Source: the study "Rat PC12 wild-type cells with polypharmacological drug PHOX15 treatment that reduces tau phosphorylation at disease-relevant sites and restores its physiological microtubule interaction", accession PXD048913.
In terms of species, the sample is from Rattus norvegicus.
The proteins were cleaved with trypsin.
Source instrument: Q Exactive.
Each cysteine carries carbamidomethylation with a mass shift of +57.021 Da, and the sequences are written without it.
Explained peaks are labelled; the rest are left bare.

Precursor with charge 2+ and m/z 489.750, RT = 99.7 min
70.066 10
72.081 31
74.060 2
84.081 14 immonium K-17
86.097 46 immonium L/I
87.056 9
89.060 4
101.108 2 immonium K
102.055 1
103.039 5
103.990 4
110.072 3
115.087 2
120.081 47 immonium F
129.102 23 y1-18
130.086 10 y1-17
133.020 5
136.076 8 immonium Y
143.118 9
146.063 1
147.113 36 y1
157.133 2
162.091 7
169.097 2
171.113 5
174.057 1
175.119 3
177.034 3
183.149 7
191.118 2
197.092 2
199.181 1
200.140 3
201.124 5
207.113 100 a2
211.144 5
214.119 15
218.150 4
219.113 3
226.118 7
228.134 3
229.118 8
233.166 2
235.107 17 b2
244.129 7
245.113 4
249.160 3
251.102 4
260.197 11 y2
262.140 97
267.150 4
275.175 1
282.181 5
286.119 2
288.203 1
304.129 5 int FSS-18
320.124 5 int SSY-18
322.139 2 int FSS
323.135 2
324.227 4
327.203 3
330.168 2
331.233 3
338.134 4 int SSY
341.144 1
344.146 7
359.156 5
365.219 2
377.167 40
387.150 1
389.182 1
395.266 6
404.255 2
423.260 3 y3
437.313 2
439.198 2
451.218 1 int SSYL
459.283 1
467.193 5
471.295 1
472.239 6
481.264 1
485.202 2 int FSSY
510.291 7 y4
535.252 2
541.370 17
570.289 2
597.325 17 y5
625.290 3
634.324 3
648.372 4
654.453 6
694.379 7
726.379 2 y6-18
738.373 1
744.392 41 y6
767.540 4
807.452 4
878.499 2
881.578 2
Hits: {"SFFSSYLK": "99%"}
PTMs: none; Molecular formula: C48H67N9O13; Monoisotopic mass: 977.4858 Da; Backbone bonds with an ion: 6 of 7; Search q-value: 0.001; Source protein: Sulfhydryl oxidase (Qsox2, D3ZP13); Location: 324-331; Organism: Rattus norvegicus